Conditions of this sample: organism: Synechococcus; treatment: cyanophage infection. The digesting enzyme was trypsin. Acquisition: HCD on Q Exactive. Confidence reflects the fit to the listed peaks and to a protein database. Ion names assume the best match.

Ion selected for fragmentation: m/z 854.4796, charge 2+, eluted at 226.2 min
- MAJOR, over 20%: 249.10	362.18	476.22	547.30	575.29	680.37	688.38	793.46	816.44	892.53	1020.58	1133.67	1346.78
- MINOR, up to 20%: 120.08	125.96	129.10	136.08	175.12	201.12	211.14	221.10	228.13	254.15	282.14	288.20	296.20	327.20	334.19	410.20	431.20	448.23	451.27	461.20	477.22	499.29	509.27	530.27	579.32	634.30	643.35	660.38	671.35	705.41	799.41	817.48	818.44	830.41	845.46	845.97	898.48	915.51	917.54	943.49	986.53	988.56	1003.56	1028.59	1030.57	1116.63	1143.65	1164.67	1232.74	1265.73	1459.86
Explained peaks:
ion	m/z
y(1)	175.12
y(2)	288.20
y(3)	451.27
y(4)	579.32
y(5)	680.37
y(6)	793.46
y(7)	892.53
y(8)	1020.58
y(9)	1133.67
y(10)	1232.74
y(11)	1346.78
y(12)	1459.86
b(2)	249.10
b(3)	362.18
b(4)	476.22
b(5)	575.29
b(6)	688.38
b(7)	816.44
b(8)	915.51
b(9)	1028.59
y(8)-17	1003.56
b(6)-17	671.35
b(7)-17	799.41
b(8)-17	898.48
a(2)	221.10
a(3)	334.19
a(4)	448.23
a(5)	547.30
a(6)	660.38
precursor-17^2+	845.97
LN internal	228.13
LNV internal	327.20
imm(Y)	136.08
Best match: [Gln->pyro-Glu]-QHLNVLQVITQYLR [almost certain, 99%]
Modifications: cyclisation to pyroglutamate on the N-terminus | Molecular formula: C78H126N22O21 | Calculated mass: 1706.9468 Da | Precursor error: -1.3 ppm | Share of listed intensity explained: 84% | Bond coverage: 12 of 13 | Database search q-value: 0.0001 | Precursor neutral mass: 1706.945 Da | Residues whose order the peaks leave open: Q1-H2